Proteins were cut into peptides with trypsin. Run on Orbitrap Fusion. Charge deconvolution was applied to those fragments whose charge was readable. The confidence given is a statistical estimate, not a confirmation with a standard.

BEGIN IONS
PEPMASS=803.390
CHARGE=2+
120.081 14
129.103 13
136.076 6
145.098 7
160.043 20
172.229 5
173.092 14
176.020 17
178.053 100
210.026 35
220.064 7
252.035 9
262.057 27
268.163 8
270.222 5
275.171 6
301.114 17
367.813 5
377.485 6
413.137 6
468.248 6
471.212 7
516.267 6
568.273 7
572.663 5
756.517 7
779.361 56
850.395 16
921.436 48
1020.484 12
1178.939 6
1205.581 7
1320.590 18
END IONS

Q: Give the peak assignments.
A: 275.17 is y3, 779.36 is y7, 850.40 is y8, 921.44 is y9, 1020.48 is y10, 1205.58 is y13, 1320.59 is y14, 173.09 is b2, 129.10 is y1-H2O, 268.16 is b3-H2O, 568.27 is b7-H2O, 145.10 is a2, 301.11 is int(DGGA), 136.08 is Imm-Y

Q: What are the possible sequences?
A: ATLDGGAVAAPDEYGAK
Conf.: confident, 99%